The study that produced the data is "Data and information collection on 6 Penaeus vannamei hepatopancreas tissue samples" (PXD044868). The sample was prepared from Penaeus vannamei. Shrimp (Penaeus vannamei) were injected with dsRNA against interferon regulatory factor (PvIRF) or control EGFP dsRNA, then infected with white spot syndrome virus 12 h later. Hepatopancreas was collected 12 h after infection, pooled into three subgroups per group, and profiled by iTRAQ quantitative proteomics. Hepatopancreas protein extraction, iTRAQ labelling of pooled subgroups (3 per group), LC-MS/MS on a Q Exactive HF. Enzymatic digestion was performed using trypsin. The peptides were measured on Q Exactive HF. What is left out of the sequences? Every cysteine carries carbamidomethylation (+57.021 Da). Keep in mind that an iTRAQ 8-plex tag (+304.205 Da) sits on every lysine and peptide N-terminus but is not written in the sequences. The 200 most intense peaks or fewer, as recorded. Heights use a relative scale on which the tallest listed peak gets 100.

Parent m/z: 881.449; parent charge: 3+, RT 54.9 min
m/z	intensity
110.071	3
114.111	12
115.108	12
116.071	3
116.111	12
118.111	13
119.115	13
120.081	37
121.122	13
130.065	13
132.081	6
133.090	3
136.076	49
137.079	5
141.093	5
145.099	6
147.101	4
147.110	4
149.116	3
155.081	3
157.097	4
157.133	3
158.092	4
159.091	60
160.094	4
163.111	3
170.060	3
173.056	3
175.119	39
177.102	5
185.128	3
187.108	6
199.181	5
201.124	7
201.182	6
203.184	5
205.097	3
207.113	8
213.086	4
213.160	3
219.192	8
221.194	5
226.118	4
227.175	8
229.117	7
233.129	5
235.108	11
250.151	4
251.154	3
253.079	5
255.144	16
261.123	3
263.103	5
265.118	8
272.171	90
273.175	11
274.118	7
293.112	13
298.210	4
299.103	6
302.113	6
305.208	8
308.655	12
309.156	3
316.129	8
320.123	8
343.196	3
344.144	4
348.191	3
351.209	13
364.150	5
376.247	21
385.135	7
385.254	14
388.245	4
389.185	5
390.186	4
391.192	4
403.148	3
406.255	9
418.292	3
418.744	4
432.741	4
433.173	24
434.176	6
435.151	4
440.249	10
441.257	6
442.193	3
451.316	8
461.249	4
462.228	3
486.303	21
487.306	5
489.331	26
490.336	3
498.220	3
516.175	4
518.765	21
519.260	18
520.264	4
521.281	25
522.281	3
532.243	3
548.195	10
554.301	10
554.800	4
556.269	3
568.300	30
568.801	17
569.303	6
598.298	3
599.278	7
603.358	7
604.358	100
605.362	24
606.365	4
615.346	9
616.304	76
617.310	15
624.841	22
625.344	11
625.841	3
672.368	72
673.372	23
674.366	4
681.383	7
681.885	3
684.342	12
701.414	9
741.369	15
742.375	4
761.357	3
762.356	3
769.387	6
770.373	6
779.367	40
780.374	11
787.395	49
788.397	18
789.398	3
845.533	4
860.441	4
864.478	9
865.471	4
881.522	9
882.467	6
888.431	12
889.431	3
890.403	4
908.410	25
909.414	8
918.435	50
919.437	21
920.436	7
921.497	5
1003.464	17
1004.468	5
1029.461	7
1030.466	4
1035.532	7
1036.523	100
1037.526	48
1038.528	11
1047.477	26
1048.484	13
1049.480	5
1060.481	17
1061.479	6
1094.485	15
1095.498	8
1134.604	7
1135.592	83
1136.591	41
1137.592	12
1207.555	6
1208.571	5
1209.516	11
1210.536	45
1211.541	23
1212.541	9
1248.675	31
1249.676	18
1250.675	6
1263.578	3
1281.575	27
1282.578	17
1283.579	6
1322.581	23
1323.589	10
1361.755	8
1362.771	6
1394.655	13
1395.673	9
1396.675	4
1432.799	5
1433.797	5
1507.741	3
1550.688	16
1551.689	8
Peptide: ALDPYGDVILAYEMN[+0.9840]GETIPR
Probability: 99%
Could also be: none
Modifications: deamidation on N15
Chemical formula: C111[13C]7H184N27[15N]O38S
Calculated monoisotopic mass: 2641.3252 Da
Bond coverage: 20 of 20
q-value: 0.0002
Source protein: sulfite oxidase (C7M84_000207, A0A3R7MFE6)
Protein's organism: Penaeus vannamei
Neutral mass: 2641.325 Da
Labelled peaks: y1+ (175.119), y2+ (272.171), y3+ (385.254), y4+ (486.303), y5+ (615.346), y6+ (672.368), y7+ (787.395), y8+ (918.435), y9+ (1047.477), y10+ (1210.536), y11+ (1281.575), y12+ (1394.655), y13+ (1507.741), b1+ (376.247), b2+ (489.331), b3+ (604.358), b4+ (701.414), b5+ (864.478), b6+ (921.497), b7+ (1036.523), b8+ (1135.592), b9+ (1248.675), b10+ (1361.755), b11+ (1432.799), y1-NH3+ (158.092), y2-NH3+ (255.144), y7-H2O+ (769.387), y7-NH3+ (770.373), y9-H2O+ (1029.461), y11-H2O+ (1263.578), internal LA-CO (157.133), internal GD (173.056), internal LA (185.128), internal IL-CO (199.181), internal LD-CO (201.124), internal AY-CO (207.113), internal DP (213.086), internal VI (213.160), internal IL (227.175), internal LD (229.117), internal PY-CO (233.129), internal AY (235.108), internal PY (261.123), internal YE-CO (265.118), internal YE (293.112), internal ILA (298.210), internal LAY (348.191), internal AYE (364.150), internal N[+0.9840]GET (403.148), internal DPYG (433.173), internal PYGDV (532.243), imm(Y) (136.076), tag reporter (114.111), tag reporter (115.108), tag reporter (116.111), tag reporter (118.111), tag reporter (119.115), tag reporter (121.122), imm(Y) M+1 (137.079), y2+ M+1 (273.175), internal DPYG M+1 (434.176), y4+ M+1 (487.306), b2+ M+1 (490.336), b3+ M+1 (605.362), b3+ M+2 (606.365), y6+ M+1 (673.372), y7+ M+1 (788.397), y7+ M+2 (789.398), y8+ M+1 (919.437), y8+ M+2 (920.436), y9-H2O+ M+1 (1030.466), b7+ M+1 (1037.526), b7+ M+2 (1038.528), y9+ M+1 (1048.484), y9+ M+2 (1049.480), b8+ M+1 (1136.591), b8+ M+2 (1137.592), y10+ M+1 (1211.541), y10+ M+2 (1212.541), b9+ M+1 (1249.676), b9+ M+2 (1250.675), y11+ M+1 (1282.578), y11+ M+2 (1283.579), b11+ M+1 (1433.797)